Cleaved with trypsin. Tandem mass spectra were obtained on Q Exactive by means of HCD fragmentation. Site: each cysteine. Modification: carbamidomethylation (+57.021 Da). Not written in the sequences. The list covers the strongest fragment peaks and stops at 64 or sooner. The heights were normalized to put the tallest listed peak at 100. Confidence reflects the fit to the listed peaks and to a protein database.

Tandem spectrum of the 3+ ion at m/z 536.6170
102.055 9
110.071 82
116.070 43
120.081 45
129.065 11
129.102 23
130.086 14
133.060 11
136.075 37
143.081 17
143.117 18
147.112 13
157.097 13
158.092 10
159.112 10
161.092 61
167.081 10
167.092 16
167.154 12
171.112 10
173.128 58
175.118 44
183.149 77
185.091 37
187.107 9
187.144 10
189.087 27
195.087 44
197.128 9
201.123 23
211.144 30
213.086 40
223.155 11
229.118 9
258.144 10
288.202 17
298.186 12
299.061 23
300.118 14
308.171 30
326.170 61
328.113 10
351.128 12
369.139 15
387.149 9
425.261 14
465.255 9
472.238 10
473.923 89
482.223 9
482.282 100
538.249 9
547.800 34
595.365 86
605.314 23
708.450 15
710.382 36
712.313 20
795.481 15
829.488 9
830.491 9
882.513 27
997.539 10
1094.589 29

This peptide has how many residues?
A total of 15 residues.

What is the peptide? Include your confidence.
TSPLDPDSSIIGHIR
Certainty: 99%
Other candidates: none found

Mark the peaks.
175.118 y1 | 288.202 y2 | 425.261 y3 | 482.282 y4 | 595.365 y5 | 298.186 y5^2+ | 708.450 y6 | 795.481 y7 | 882.513 y8 | 997.539 y9 | 1094.589 y10 | 547.800 y10^2+ | 605.314 y11^2+ | 710.382 y13^2+ | 473.923 y13^3+ | 189.087 b2 | 158.092 y1-NH3 | 465.255 y4-NH3 | 161.092 a2 | 258.144 a3 | 300.118 int PDS | 308.171 int IGH | 326.170 int PLD | 328.113 int DPD | 387.149 int PDSS | 538.249 int PLDPD | 110.071 H immonium